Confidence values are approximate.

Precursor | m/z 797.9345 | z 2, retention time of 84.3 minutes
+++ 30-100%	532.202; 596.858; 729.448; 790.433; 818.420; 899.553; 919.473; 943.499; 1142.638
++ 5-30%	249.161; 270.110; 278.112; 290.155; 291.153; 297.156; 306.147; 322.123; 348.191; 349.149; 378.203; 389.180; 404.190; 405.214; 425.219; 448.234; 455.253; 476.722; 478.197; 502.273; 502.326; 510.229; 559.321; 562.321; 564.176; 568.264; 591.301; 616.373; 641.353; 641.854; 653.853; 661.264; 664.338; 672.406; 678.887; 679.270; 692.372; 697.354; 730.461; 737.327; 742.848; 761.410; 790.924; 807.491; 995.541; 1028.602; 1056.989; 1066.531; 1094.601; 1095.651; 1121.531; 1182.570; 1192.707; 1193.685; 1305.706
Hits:
- FAAYNEGIINLLEK [99%]
Chemical formula: C74H115N17O22
Calculated mass: 1593.8403 Da
Precursor mass error: +8.9 ppm
Explained intensity: 25%
Backbone bonds with an ion: 7 of 13
Protein match: Phosphatidylinositol-binding clathrin assembly protein (PICALM, Q13492)
Species: Homo sapiens
Residues whose order the peaks leave open: F1-A3, G7-I8, L11-K14
Annotated peaks:
b3: 290.155
internal AAY: 306.147
internal AYN: 349.149
internal AYNE: 478.197
y4: 502.326
y5: 616.373
b6-NH3: 679.270
y6: 729.448
y8: 899.553
y9: 1028.602
y10: 1142.638
y11: 1305.706

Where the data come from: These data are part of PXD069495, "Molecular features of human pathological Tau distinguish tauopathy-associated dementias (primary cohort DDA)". The analysed material came from Homo sapiens. Conditions of this sample: material: cerebral cortex; clinical group: chronic traumatic encephalopathy; extract: sarkosyl-insoluble fraction. Peptides were generated by digestion with trypsin. The mass spectrometer was timsTOF Pro.